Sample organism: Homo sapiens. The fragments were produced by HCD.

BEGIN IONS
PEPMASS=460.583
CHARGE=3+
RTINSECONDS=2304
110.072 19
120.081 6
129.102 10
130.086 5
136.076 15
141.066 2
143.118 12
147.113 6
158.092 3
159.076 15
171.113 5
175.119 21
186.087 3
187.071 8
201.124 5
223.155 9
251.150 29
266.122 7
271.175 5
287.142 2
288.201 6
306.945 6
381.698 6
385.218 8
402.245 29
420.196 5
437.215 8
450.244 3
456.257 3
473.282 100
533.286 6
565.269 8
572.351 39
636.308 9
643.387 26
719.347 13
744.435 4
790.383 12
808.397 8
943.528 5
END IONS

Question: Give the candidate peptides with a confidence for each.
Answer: DALHQATAVANLR (prob. 99%)

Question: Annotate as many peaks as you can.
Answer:
ion	m/z
imm. H	110.072
internal-AV-CO	143.118
y1-NH3	158.092
a2	159.076
internal-AV	171.113
y1	175.119
internal-AN	186.087
b2	187.071
internal-LH-CO	223.155
internal-LH	251.150
internal-HQ	266.122
y2-NH3	271.175
y2	288.201
y3-NH3	385.218
y3	402.245
b4	437.215
internal-ALHQ	450.244
y4-NH3	456.257
y4	473.282
b5	565.269
y5	572.351
b6	636.308
y6	643.387
b7-H2O	719.347
y7	744.435
b8-H2O	790.383
b8	808.397
y9	943.528

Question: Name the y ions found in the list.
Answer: y1, y2, y3, y4, y5, y6, y7 and y9.

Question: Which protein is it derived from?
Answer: Zinc finger and BTB domain-containing protein 46 (ZBTB46, Q86UZ6), residues 359 to 371.

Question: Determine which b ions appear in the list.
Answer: b2, b4, b5, b6 and b8.